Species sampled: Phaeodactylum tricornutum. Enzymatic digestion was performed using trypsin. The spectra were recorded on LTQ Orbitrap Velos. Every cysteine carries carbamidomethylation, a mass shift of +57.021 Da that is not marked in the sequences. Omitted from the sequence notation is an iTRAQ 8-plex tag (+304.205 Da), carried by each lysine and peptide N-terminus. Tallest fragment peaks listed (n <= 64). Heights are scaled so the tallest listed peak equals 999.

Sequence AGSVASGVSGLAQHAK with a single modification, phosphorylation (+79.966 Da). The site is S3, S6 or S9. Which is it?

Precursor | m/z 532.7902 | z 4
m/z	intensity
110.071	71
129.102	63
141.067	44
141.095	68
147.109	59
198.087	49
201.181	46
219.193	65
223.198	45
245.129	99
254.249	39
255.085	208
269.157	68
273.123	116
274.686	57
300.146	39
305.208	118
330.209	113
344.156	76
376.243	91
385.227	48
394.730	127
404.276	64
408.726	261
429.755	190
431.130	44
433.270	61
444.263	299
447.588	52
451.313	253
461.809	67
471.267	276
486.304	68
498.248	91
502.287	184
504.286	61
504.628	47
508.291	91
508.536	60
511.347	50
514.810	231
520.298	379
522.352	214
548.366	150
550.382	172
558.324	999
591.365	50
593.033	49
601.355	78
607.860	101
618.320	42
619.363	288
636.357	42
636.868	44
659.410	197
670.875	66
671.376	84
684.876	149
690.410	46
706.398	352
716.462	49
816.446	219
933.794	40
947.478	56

The position is S6, as in AGSVAS[Phospho]GVSGLAQHAK. Take b3 at 520.298, b4 at 619.363 and b5 at 690.410: this evidence fits S6 and not S3. The site that agrees with y8^2 at 558.324, y9^2 at 607.860 and y10^2 at 636.357 is S6 and not S9.

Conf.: confident
Fragment annotation:
- y1 +K, 451.313
- y2 +A, 522.352
- y3 +H, 659.410
- y3^2, 330.209
- y5^2 +AQ, 429.755
- y6^2 +L, 486.304
- y7^2 +G, 514.810
- y8^2 +S, 558.324
- y9^2 +V, 607.860
- y10^2 +G, 636.357
- b1 +A, 376.243
- b2 +G, 433.270
- b3 +S, 520.298
- b4 +V, 619.363
- b5 +A, 690.410
- y11-98^2, 670.875
- y12-98^2, 706.398
- b3-18, 502.287
- b4-18, 601.355
- b7-98, 816.446
- precursor-98^4, 508.291
- H immonium, 110.071
- cleaved tag, 305.208
- y11-98^2 13C, 671.376